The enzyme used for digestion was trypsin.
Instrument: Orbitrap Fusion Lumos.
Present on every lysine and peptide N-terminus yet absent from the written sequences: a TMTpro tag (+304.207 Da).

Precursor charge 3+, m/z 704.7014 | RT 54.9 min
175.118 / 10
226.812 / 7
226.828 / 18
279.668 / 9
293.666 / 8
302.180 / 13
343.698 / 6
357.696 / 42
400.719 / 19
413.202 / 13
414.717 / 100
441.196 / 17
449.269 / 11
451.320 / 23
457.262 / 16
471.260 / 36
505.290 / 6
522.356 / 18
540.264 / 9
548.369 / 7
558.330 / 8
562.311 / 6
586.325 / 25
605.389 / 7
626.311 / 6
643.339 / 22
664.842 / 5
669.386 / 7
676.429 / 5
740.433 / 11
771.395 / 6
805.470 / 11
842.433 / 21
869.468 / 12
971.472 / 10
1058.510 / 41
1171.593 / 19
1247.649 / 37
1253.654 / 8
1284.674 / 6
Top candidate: SGHQNLLSEAQPELER
Confidence: 99%
Modified residues: only the fixed ones
Monoisotopic mass: 2111.0932 Da
Explained intensity: 59%
Bonds covered: 11 of 15
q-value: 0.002
Identified fragments: 175.118 y1, 293.666 b3^2+, 357.696 b4^2+, 413.202 y7-NH3^2+, 414.717 b5^2+, 449.269 b2, 471.260 b6^2+, 558.330 a3, 562.311 b8-H2O^2+, 586.325 b3, 626.311 y5-NH3, 643.339 y5, 771.395 y6, 842.433 y7, 971.472 y8, 1058.510 y9, 1171.593 y10, 1284.674 y11